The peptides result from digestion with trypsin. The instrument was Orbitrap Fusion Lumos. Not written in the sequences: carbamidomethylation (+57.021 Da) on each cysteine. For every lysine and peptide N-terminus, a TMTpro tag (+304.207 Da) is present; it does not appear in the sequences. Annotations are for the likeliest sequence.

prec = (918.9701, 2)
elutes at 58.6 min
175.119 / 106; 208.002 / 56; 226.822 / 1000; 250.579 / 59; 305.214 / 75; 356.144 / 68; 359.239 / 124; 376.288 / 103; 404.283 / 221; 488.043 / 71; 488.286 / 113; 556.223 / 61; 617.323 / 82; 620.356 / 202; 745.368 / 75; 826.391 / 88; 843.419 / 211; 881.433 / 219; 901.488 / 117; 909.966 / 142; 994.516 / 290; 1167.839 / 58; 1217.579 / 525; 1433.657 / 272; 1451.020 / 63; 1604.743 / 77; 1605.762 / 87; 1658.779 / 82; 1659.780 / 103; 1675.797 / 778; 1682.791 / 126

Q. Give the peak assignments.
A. 175.119: y1, 305.214: tag ion, 356.144: internal-PEE, 359.239: y3, 376.288: a1, 404.283: b1, 488.286: y4, 556.223: internal-PEEEA, 617.323: y5, 620.356: b3, 826.391: y7-NH3, 843.419: y7, 881.433: b5, 909.966: prec-H2O++, 994.516: b6, 1217.579: y10, 1433.657: y12

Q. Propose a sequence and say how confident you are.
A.
#1 VTDTCIPEEEAIR, probability 99%